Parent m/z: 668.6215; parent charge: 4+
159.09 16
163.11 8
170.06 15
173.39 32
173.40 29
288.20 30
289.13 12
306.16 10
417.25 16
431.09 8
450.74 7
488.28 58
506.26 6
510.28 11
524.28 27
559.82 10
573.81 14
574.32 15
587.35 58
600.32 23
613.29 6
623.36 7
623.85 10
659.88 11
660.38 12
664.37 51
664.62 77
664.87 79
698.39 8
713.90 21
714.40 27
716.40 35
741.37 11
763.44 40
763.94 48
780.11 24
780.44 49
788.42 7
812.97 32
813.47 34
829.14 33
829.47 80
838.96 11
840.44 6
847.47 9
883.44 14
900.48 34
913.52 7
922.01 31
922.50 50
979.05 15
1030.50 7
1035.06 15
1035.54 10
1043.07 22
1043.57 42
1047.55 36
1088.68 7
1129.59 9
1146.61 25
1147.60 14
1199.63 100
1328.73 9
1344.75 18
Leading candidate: WFERPLAFVVVKPGTDLEVAELR (high)
Elemental formula: C126H195N31O33
Monoisotopic mass: 2670.4534 Da
Precursor mass error: +1.3 ppm
Neutral mass: 2670.457 Da
Residues whose order the peaks leave open: E3-A7, P13-D16, L22-R23
Fragment assignments:
159.09 16 imm W
163.11 8 ?
170.06 15 ?
173.39 32 ?
173.40 29 ?
288.20 30 y_2+
289.13 12 ?
306.16 10 a_2+
417.25 16 y_3+
431.09 8 ?
450.74 7 b_7++
488.28 58 y_4+
506.26 6 ?
510.28 11 ?
524.28 27 b_8++
559.82 10 ?
573.81 14 b_9++
574.32 15 b_9++ M+1
587.35 58 y_5+
600.32 23 y_11++
613.29 6 internal-PGTDLE
623.36 7 ?
623.85 10 ?
659.88 11 ?
660.38 12 ?
664.37 51 y_12++
664.62 77 ?
664.87 79 y_12++ M+1
698.39 8 y_6-H2O+
713.90 21 y_13++
714.40 27 y_13++ M+1
716.40 35 y_6+
741.37 11 ?
763.44 40 y_14++
763.94 48 y_14++ M+1
780.11 24 y_21+++
780.44 49 y_21+++ M+1
788.42 7 ?
812.97 32 y_15++
813.47 34 y_15++ M+1
829.14 33 y_22+++
829.47 80 y_22+++ M+1
838.96 11 ?
840.44 6 ?
847.47 9 ?
883.44 14 b_7-NH3+
900.48 34 b_7+
913.52 7 ?
922.01 31 b_16++
922.50 50 b_16++ M+1
979.05 15 ?
1030.50 7 ?
1035.06 15 ?
1035.54 10 ?
1043.07 22 b_18++
1043.57 42 b_18++ M+1
1047.55 36 b_8+
1088.68 7 ?
1129.59 9 b_9-NH3+
1146.61 25 b_9+
1147.60 14 ?
1199.63 100 y_11+
1328.73 9 ?
1344.75 18 b_11+

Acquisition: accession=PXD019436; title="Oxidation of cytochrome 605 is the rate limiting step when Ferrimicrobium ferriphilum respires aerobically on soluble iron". The sample comes from Ferrimicrobium acidiphilum DSM 19497. Recorded for this sample: run type: fraction series; strain: DSM 19497; material: cells; fraction: basic reverse phase fraction 05. The enzyme used for digestion was trypsin. Mass spectrometer: Orbitrap Fusion. Fragmentation method: HCD.